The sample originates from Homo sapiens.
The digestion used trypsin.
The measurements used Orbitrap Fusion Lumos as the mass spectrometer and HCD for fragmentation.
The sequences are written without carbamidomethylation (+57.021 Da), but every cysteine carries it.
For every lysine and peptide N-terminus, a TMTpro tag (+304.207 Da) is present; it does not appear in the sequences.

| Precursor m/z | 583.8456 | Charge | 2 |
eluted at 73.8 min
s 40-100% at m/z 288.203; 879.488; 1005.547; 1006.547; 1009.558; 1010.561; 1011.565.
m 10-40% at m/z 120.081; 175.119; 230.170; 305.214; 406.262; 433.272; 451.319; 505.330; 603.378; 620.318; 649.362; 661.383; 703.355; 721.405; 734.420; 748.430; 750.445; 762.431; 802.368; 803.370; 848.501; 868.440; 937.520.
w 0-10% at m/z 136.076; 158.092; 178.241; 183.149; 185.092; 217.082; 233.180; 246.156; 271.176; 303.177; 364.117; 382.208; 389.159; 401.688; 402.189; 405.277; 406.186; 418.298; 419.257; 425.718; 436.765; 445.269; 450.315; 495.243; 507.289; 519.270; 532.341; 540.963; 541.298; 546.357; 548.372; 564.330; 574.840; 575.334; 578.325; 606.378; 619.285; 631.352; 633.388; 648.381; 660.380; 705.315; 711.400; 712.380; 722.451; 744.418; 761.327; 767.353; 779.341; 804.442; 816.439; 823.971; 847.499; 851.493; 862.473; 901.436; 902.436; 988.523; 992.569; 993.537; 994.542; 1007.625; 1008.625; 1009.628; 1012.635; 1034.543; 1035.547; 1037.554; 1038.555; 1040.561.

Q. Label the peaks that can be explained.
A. 175.119 (y1), 288.203 (y2), 734.420 (y6), 433.272 (b1), 546.357 (b2), 603.378 (b3), 750.445 (b4), 879.488 (b5), 992.569 (b6), 158.092 (y1-NH3), 271.176 (y2-NH3), 405.277 (a1), 722.451 (a4), 851.493 (a5), 574.840 (prec-H2O++), 575.334 (prec-NH3++), 120.081 (imm F), 305.214 (cleaved tag)

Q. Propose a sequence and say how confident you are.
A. QIGFEIR (prob. 95%)

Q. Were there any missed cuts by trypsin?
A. None present.

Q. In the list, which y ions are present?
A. y1, y2 and y6.

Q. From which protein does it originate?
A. Dedicator of cytokinesis protein 1 (DOCK1, Q14185), residues 1061 to 1067.